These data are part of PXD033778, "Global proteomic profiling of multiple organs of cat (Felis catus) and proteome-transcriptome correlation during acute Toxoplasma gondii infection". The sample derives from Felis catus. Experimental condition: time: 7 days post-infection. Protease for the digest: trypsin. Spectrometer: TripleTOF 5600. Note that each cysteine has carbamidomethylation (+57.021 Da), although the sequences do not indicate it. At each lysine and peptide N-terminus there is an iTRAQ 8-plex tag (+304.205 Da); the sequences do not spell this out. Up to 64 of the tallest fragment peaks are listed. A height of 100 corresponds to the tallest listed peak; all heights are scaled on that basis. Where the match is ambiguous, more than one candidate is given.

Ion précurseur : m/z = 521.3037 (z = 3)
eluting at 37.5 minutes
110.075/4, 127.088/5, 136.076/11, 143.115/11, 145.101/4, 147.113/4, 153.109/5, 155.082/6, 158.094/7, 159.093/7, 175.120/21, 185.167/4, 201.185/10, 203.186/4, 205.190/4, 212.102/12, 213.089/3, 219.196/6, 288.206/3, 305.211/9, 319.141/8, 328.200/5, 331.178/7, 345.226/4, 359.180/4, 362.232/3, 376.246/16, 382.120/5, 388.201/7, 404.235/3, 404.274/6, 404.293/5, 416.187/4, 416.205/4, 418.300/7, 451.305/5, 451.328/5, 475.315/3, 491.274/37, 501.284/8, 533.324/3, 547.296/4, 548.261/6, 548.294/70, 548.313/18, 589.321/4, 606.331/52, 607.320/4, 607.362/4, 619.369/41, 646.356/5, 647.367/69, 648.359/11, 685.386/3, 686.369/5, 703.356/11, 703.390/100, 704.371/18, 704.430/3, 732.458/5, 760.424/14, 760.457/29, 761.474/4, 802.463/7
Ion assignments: 127.088 = internal PG-CO, 155.082 = internal PG, 158.094 = y1-NH3, 175.120 = y1, 212.102 = internal PGG, 288.206 = y2, 305.211 = intact tag, 319.141 = internal GGFG, 328.200 = y3-NH3, 345.226 = y3, 376.246 = b1, 491.274 = b2, 548.294 = b3, 589.321 = y6-NH3, 606.331 = y6, 619.369 = a4, 647.367 = b4, 686.369 = y7-NH3, 703.390 = y7, 732.458 = a5, 760.457 = b5, 802.463 = y8
Best hit: ADGVLVPGGFGIR
Confidence in the match: 99%
Matched intensity: 66%; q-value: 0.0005; Protein match: CTP synthase (CTPS2, A0ABI7W2S4); Location: 410-422; Protein's organism: Felis catus; Measured neutral mass: 1560.889 Da; Residues whose order the peaks leave open: G8-F10